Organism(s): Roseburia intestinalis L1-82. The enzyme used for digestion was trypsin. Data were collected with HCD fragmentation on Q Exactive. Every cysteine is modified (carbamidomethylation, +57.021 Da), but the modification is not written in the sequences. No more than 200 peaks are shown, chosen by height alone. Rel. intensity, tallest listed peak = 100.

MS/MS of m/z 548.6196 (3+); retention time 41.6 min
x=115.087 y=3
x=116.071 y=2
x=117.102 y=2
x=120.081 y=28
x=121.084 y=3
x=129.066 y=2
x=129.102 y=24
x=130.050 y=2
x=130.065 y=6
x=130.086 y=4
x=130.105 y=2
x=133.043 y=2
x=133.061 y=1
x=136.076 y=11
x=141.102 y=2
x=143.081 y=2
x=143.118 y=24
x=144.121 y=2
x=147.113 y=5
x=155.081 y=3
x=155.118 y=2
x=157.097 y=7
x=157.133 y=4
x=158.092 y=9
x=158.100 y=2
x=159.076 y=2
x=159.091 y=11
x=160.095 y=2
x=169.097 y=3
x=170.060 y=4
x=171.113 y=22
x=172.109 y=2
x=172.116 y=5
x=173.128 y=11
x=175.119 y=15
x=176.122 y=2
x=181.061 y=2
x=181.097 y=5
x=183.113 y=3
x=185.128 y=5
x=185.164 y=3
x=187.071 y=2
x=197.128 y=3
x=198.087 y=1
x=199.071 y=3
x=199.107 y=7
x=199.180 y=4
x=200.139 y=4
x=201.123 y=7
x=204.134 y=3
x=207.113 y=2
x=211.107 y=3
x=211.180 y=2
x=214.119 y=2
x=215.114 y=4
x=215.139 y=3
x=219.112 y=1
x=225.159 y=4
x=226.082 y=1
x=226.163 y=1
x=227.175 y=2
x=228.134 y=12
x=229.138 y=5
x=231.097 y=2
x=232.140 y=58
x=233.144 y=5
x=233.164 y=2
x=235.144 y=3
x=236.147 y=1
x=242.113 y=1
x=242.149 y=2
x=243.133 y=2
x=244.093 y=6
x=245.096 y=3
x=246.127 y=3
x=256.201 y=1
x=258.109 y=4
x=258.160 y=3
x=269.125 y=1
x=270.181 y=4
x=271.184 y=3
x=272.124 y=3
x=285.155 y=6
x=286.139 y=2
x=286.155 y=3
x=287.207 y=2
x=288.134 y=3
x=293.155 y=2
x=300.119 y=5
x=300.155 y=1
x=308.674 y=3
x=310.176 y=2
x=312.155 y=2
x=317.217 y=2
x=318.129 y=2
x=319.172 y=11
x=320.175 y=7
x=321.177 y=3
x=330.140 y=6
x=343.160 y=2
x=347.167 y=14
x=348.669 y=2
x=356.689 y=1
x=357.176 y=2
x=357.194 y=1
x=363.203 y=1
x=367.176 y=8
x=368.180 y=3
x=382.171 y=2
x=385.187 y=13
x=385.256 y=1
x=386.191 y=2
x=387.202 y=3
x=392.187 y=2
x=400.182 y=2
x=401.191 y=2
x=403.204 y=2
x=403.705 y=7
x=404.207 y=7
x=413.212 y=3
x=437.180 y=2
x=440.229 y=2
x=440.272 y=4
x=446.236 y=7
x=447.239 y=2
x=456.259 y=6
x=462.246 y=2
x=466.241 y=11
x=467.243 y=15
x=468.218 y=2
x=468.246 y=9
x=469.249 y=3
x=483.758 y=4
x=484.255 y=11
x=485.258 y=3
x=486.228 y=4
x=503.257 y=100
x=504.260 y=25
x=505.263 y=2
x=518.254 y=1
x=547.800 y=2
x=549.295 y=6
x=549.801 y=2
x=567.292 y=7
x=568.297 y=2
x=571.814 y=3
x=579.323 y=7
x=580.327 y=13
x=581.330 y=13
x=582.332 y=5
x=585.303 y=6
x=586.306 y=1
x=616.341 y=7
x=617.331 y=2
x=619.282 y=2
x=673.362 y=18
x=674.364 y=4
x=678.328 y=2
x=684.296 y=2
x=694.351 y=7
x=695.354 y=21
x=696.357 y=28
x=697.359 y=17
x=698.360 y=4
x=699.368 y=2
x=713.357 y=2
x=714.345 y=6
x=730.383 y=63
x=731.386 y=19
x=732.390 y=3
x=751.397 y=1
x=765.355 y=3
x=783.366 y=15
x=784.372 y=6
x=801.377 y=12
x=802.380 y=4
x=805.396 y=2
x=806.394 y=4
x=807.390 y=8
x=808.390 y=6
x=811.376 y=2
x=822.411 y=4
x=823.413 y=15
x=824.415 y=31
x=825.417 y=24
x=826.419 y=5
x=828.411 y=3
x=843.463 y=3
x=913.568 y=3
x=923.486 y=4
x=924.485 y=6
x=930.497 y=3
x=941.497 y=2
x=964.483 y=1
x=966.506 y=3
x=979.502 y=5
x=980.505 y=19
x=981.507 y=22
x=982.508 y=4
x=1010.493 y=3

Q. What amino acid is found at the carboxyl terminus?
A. Arginine, R.

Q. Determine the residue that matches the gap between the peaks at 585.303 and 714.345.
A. Difference 129.042, in line with glutamate (E) (residue mass 129.043).

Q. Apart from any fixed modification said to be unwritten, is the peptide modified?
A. None to report.

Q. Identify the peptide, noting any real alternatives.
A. PTWVTESIGGIGVDGR (99%)

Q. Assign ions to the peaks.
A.
mz,ion
503.257,y_5
730.383,y_8
232.140,y_2
504.260,y_5 13C
129.102,internal-GV-CO
171.113,a_2
731.386,y_8 13C
673.362,y_7
783.366,b_7-H2O
175.119,y_1
347.167,y_3
385.187,b_3
228.134,internal-IGG
801.377,b_7
466.241,b_4-H2O
173.128,internal-VT-CO
159.091,imm(W)
484.255,b_4
158.092,y_1-NH3
367.176,b_3-H2O
157.097,internal-GV
199.107,b_2
616.341,y_6
446.236,y_4
201.123,internal-VT
567.292,b_5-H2O
714.345,b_6
585.303,b_5
456.259,a_4
285.155,internal-GGIG
330.140,y_3-NH3
784.372,b_7-H2O 13C
233.144,y_2 13C
172.116,a_2 13C
181.097,b_2-H2O
300.119,internal-TES-H2O
229.138,internal-IGG 13C
802.380,b_7 13C
674.364,y_7 13C
215.114,y_2-NH3
270.181,internal-IGV
486.228,y_5-NH3
485.258,b_4 13C
308.674,y_6 2+
258.160,internal-WV-CO
732.390,y_8 13C2
286.155,internal-WV
183.113,internal-VT-H2O
272.124,internal-GVD
288.134,internal-TW
930.497,y_10
368.180,b_3-H2O 13C
1010.493,b_10-H2O
387.202,internal-TWV
843.463,y_9
386.191,b_3 13C
447.239,y_4 13C
713.357,y_8-NH3
505.263,y_5 13C2
176.122,y_1 13C
158.100,internal-GV 13C
160.095,imm(W) 13C
318.129,internal-TES
231.097,internal-TE
568.297,b_5-H2O 13C
357.194,a_3
356.689,y_8-H2O 2+
586.306,b_5 13C

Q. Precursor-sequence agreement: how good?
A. A theoretical m/z of 548.6178 puts the error at +3.3 ppm.

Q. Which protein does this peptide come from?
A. Formate acetyltransferase (pflB, C7G8N9), residues 341 to 356.